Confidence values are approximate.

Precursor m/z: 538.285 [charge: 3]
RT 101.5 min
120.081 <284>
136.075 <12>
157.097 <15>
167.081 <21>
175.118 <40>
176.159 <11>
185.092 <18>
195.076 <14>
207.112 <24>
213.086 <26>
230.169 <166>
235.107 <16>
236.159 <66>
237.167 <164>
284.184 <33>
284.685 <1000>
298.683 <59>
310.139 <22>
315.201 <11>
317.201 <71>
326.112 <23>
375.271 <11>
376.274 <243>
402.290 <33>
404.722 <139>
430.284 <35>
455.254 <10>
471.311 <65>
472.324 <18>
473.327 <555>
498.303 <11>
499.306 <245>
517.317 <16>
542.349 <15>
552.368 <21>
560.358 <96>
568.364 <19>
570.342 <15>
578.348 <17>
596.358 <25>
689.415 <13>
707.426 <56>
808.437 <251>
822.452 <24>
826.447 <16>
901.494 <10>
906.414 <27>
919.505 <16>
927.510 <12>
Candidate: (+229.16)-SIS(+79.97)PPDFSPK(+229.16)
Confidence: confident
Runners-up: nothing close
Calculated monoisotopic mass: 1611.8315 Da
Cleavages seen: 8 of 9
Cleavage: one end was not made by the enzyme
Order taken from the database: S3-P4
Fragment matches:
- 376.274: y1
- 473.327: y2
- 237.167: y2^2
- 560.358: y3
- 707.426: y4
- 822.452: y5
- 919.505: y6
- 317.201: b1
- 430.284: b2
- 906.414: b6
- 542.349: y3-H2O
- 689.415: y4-H2O
- 901.494: y6-H2O
- 499.306: b3-H3PO4
- 596.358: b4-H3PO4
- 808.437: b6-H3PO4
- 402.290: a2
- 157.097: int(SP-CO)
- 167.081: int(SP-H2O)
- 185.092: int(SP)
- 207.112: int(FS-CO)
- 213.086: int(PD)
- 235.107: int(FS)
- 310.139: int(PPD)
- 120.081: imm. F
- 230.169: tag ion

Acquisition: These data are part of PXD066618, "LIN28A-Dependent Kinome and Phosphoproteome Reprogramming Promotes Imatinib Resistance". The sample originates from Homo sapiens. The sample: material: cells; medium: IMDM with GlutaMAX and 10% fetal bovine serum; extract: pSer/pThr phosphopeptides (Ti4+-IMAC). Digestion of the proteins employed trypsin. Which instrument and fragmentation? Q Exactive Plus and HCD.